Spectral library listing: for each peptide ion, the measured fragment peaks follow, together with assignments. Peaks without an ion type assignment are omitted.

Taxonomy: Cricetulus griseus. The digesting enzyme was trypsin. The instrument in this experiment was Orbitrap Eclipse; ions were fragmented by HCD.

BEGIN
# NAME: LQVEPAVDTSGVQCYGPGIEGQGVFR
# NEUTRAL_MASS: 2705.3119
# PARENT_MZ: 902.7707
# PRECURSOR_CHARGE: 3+
No.	ProductMz	relative abundance	annotation
1	1059.555	999	y10
2	1116.578	949	y11
3	792.398	867	y7
4	530.281	766	y10 2+
5	242.149	707	b2
6	663.355	569	y6
7	1382.652	449	y13
8	1279.645	341	y12
9	470.260	332	b4
10	737.421	317	b7
11	962.504	269	y9
12	558.793	248	y11 2+
13	341.218	231	b3
14	1510.719	227	y14
15	478.278	213	y4
16	1097.537	185	b11
17	322.186	184	y2
18	383.194	175	PAVD internal
19	905.480	169	y8
20	268.166	132	PAV internal
21	1196.615	129	b12
22	397.207	109	VEPA internal
23	825.398	106	y16-NH3 2+
24	225.123	104	b2-NH3
25	232.074	93	QC internal
END
Assignment confidence: 0.99